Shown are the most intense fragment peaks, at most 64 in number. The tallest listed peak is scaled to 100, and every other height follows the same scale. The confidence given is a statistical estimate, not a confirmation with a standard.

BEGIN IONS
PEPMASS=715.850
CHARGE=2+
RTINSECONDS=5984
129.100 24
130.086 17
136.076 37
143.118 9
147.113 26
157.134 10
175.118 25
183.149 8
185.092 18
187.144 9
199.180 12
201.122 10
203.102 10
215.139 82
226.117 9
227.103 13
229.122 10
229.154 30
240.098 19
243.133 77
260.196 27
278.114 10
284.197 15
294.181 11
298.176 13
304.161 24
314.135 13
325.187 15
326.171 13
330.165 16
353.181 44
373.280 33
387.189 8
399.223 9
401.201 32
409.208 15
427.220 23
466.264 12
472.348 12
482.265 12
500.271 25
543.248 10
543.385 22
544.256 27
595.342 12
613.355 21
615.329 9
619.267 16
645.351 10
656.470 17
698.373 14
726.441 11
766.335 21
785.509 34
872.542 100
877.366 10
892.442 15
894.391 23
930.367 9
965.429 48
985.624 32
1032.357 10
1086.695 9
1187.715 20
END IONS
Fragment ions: 175.118 y1, 304.161 y2, 619.267 y5, 766.335 y6, 894.391 y7, 965.429 y8, 240.098 b2, 353.181 b3, 466.264 b4, 877.366 y7-NH3, 325.187 a3
Assignment: (-17.03)-QQLLAQFAEDER, 99%
PTMs: cyclisation to pyroglutamate on the N-terminus
Molecular formula: C62H95N17O22
Theoretical neutral mass: 1429.6838 Da
Share of listed intensity explained: 19%
Bond coverage: 8 of 11
From protein: Meiosis-specific nuclear structural protein 1 (g.12365, A0A1B6FJ99)
Position in protein: 207-218
Precursor neutral mass: 1429.685 Da
Residues whose order the peaks leave open: Q1-Q2, A8-D10

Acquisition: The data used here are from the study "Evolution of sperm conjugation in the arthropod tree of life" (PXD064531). Sample details: organism: Cuerna striata; material: spermatostyles (pooled from several males); extract: SDS-PAGE gel slice, in-gel tryptic digest; fraction: gel slice 3. Proteolysis was carried out with trypsin. Which instrument? Orbitrap Fusion Lumos.